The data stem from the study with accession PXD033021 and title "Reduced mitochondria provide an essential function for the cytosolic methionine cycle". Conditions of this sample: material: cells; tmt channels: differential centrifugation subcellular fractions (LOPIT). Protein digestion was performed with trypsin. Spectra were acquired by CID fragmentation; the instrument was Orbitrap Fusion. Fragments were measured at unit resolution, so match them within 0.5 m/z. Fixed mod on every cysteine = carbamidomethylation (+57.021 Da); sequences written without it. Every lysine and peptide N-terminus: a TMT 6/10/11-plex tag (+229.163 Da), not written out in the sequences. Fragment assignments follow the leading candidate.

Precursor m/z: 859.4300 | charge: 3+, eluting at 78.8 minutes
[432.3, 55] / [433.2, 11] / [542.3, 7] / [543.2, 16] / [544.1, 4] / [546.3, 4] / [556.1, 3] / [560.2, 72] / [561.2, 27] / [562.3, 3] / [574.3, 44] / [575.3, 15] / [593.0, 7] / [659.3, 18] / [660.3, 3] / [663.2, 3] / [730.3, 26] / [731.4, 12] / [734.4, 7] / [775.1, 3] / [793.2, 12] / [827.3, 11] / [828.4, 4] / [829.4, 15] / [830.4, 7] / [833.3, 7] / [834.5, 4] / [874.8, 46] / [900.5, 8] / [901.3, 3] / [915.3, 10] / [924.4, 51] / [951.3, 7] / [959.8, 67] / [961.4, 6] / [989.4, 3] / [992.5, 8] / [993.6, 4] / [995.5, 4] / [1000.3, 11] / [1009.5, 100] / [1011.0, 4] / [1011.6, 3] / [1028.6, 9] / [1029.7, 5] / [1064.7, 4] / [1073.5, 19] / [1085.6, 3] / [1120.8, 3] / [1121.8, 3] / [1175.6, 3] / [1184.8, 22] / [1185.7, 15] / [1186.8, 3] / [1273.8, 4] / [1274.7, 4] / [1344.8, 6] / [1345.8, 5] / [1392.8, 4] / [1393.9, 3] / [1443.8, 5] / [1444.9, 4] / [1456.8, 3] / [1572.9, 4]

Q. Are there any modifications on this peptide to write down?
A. No modifications to list.

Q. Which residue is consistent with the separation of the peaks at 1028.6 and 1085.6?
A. Observed 57.0, residue mass 57.0, matched to glycine (G).

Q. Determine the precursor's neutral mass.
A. Mass (neutral) 2575.268 Da, computed as (m/z − 1.00728) × 3.

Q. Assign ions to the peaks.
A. 432.3 (y(3)); 433.2 (y(3)+i); 542.3 (y(4)-H2O); 543.2 (y(4)-NH3 or b(10)^2); 546.3 (a(4)); 560.2 (y(4)); 561.2 (y(4)+i); 574.3 (b(4)); 575.3 (b(4)+i); 593.0 (b(11)^2); 659.3 (y(5)); 660.3 (y(5)+i); 730.3 (y(6)); 731.4 (y(6)+i); 775.1 (y(14)^2); 793.2 (b(15)^2); 829.4 (y(7) or b(7)); 874.8 (y(16)^2 or b(16)^2); 900.5 (b(8)); 924.4 (b(17)^2); 959.8 (b(18)^2); 992.5 (y(8)); 993.6 (y(8)+i); 1000.3 (b(19)-H2O^2); 1009.5 (b(19)^2); 1011.6 (b(9)-NH3); 1028.6 (b(9)); 1029.7 (b(9)+i); 1073.5 (b(20)^2); 1085.6 (b(10)); 1184.8 (b(11)); 1185.7 (b(11)+i); 1392.8 (y(12)); 1393.9 (y(12)+i); 1456.8 (b(14))

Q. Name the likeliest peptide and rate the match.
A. ESGAPGTAQGVGSQQYVAVQPCR (prob. 99%)

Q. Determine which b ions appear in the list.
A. b4, b8, b9, b10, b11, b14, b15, b17, b18, b19 and b20.

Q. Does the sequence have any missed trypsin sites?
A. No.

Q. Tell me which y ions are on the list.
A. y3, y4, y5, y6, y8, y12 and y14.

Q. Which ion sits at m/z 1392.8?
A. Peak m/z 1392.8 -> y(12): the last 12 residues (GSQQYVAVQPCR), charge 1+.